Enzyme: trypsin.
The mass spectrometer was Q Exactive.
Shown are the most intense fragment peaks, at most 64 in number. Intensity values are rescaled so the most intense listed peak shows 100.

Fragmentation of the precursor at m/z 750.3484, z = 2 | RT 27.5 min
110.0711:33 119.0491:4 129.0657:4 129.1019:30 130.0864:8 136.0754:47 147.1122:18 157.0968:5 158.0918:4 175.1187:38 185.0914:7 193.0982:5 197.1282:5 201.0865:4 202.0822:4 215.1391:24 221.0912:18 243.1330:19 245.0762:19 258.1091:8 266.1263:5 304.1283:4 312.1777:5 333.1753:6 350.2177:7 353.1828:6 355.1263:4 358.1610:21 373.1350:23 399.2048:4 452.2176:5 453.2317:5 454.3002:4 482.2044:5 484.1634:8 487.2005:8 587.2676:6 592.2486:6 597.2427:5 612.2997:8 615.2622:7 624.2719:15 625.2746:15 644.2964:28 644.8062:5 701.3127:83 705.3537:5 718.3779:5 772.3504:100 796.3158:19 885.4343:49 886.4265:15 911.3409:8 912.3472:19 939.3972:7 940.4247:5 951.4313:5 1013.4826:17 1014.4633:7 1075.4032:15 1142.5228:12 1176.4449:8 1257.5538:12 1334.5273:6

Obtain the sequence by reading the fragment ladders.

Precursor neutral mass is 1498.682 Da (m/z 750.3484, charge state 2+).

The y series is read from the C-terminus and starts from water plus a proton (19.018):
y1 175.1187: +156.1009 = R
y2 312.1777: +137.0590 = H
y3 399.2048: +87.0271 = S
y5 587.2676: +188.0628 = a gap that may be G + M, or S + T (this step gives no order)
y6 644.2964: +57.0288 = G
y7 701.3127: +57.0163 = G
y8 772.3504: +71.0377 = A
y9 885.4343: +113.0839 = L/I
y10 1013.4826: +128.0483 = Q
y11 1142.5228: +129.0402 = E
y12 1257.5538: +115.0310 = D
Remaining mass between the last y ion and MH+: 242.14 = a gap that may be E + L/I, or K + N (this step gives no order)

b series read N-terminus first; origin at a proton (1.007):
b2 243.1330: +242.1257 = a gap that may be E + L/I, or K + N (this step gives no order)
b3 358.1610: +115.0280 = D
b4 487.2005: +129.0395 = E
b5 615.2622: +128.0617 = Q

These steps get as far as [gap 242.1257]DEQLAGG[gap 188.0628]SHR, leaving the gaps open. L is written for L/I.

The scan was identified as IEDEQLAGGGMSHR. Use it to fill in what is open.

IE accounts for the 242.1257 gap (calc. 242.127).
GM accounts for the 188.0628 gap (calc. 188.062).
Peptide mass: 1498.683 Da (calculated).

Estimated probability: 99%
Annotation:
772.3504 y8
701.3127 y7
885.4343 y9
175.1187 y1
110.0711 imm. H
644.2964 y6
215.1391 a2
373.1350 internal DEQ
358.1610 b3
245.0762 internal ED
243.1330 b2
1013.4826 y10
1142.5228 y11
1257.5538 y12
487.2005 b4
258.1091 internal EQ
615.2622 b5
587.2676 y5
597.2427 b5-H2O
312.1777 y2
399.2048 y3
158.0918 y1-NH3
355.1263 internal DEQ-H2O
129.0657 internal AG